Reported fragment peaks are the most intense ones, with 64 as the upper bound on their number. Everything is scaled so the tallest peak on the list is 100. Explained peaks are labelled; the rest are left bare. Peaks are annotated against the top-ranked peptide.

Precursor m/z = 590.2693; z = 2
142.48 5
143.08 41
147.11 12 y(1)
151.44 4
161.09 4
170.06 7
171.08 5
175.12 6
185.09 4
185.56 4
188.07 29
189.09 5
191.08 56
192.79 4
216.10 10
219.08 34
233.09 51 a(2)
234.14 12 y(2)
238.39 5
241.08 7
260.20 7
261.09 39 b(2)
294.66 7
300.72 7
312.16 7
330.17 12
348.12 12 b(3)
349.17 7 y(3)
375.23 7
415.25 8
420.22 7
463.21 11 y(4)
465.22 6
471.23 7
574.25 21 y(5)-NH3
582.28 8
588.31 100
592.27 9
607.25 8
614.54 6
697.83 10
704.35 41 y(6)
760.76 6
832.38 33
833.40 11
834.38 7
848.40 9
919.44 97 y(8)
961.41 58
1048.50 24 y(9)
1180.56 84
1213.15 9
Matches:
#1 MESQLQNDSK: very strong
Modifications: none; From protein: Structural maintenance of chromosomes protein 4 (SMC4, Q9NTJ3); Position in protein: 779-788; Organism: Homo sapiens; Neutral mass: 1178.524 Da

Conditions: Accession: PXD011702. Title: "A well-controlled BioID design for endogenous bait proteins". Species sampled: Homo sapiens. The sample: strain: HCT116; material: cells; treatment: doxorubicin and biotin; dose: doxorubicin 1 µM; biotin 50 µM; time: 24 h; medium: McCoy's 5A with dialyzed FBS; extract: streptavidin enrichment of biotinylated proteins. The proteins had been digested by trypsin. Instrument for these spectra: Q Exactive. Fragments with a clear isotope pattern were recalculated as singly charged ions.